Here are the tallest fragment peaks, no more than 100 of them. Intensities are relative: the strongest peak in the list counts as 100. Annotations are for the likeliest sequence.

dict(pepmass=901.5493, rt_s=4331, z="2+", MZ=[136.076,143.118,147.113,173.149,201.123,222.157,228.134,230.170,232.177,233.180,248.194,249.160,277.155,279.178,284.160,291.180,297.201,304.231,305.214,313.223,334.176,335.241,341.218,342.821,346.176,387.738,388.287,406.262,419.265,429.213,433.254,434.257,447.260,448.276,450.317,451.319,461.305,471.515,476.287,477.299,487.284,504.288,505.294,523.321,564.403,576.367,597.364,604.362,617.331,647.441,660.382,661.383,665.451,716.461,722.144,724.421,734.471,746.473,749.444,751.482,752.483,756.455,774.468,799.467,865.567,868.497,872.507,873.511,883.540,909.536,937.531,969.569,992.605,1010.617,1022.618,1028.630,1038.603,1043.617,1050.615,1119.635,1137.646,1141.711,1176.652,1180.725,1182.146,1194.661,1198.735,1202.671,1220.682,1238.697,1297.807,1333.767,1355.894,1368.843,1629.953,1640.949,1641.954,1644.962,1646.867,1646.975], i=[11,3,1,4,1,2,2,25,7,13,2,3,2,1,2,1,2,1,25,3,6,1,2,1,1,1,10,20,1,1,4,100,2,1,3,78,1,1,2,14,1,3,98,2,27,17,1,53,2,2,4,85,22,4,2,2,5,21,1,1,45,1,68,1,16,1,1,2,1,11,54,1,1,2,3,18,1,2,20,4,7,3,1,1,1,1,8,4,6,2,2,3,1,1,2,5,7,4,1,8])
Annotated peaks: y1+ at 451.319; y2+ at 564.403; y3+ at 665.451; y4+ at 752.483; y5+ at 865.567; y6+ at 1028.630; y7+ at 1141.711; y8+ at 1198.735; y9+ at 1297.807; y10+ at 1368.843; b1+ at 434.257; b2+ at 505.294; b3+ at 604.362; b4+ at 661.383; b5+ at 774.468; b6+ at 937.531; b7+ at 1050.615; b8+ at 1137.646; b9+ at 1238.697; y3-H2O+ at 647.441; y4-H2O+ at 734.471; y6-H2O+ at 1010.617; y8-H2O+ at 1180.725; b2-H2O+ at 487.284; b5-H2O+ at 756.455; b8-H2O+ at 1119.635; b9-H2O+ at 1220.682; b10-H2O+ at 1333.767; a1+ at 406.262; a2+ at 477.299; a3+ at 576.367; a5+ at 746.473; a6+ at 909.536; a7+ at 1022.618; internal IS at 201.123; internal AVG at 228.134; internal IY-CO at 249.160; internal IY at 277.155; internal GIY at 334.176; internal AVGI at 341.218; internal GIYI at 447.260; immonium Y at 136.076; tag ion at 305.214
Best match: [TMTpro]-EAVGIYISTLK[TMTpro], 99%
Elemental formula: C71[13C]14H142N14[15N]4O23; Calculated mass: 1801.0846 Da; Precursor error: -0.3 ppm; Backbone bonds with an ion: 10 of 10; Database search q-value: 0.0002; Observed mass: 1801.084 Da; Order not shown by the fragments: none

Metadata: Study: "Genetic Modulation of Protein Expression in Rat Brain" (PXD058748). The sample is from Rattus norvegicus. Sample conditions: material: whole brain. Protein cleavage by trypsin. Precursors were fragmented using HCD; instrument: Orbitrap Fusion.